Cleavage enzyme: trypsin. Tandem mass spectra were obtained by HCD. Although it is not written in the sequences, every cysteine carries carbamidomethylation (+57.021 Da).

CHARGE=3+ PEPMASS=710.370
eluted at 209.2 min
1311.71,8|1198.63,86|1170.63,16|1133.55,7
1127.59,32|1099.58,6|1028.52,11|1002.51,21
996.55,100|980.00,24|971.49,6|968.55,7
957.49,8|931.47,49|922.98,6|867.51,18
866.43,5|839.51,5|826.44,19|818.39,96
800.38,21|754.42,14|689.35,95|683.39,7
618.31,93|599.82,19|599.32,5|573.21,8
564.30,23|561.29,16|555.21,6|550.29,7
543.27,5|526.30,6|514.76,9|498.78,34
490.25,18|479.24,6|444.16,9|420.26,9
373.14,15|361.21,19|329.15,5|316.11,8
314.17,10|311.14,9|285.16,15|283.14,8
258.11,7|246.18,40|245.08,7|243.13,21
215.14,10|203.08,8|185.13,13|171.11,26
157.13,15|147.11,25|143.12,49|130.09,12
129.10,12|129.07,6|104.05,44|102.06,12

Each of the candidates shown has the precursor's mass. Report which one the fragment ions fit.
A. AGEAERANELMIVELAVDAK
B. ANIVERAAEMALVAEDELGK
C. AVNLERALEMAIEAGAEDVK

Candidate C.

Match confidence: 99%
Ion assignments: 147.11 is y1, 246.18 is y2, 361.21 is y3, 490.25 is y4, 561.29 is y5, 618.31 is y6, 689.35 is y7, 818.39 is y8, 931.47 is y9, 1002.51 is y10, 1133.55 is y11, 866.43 is y16++, 922.98 is y17++, 980.00 is y18++, 171.11 is b2, 285.16 is b3, 683.39 is b6, 754.42 is b7, 867.51 is b8, 996.55 is b9, 498.78 is b9++, 1127.59 is b10, 564.30 is b10++, 1198.63 is b11, 599.82 is b11++, 1311.71 is b12, 129.10 is y1-H2O, 130.09 is y1-NH3, 800.38 is y8-H2O, 971.49 is y18-NH3++, 143.12 is a2, 839.51 is a8, 968.55 is a9, 1170.63 is a11, 129.07 is internal-AG, 157.13 is internal-AL-CO, 185.13 is internal-AL, 203.08 is internal-MA, 215.14 is internal-LE-CO, 243.13 is internal-LE, 245.08 is internal-ED, 258.11 is internal-EAG, 314.17 is internal-ALE, 316.11 is internal-AED, 329.15 is internal-EAGA, 373.14 is internal-GAED, 102.06 is immonium E, 104.05 is immonium M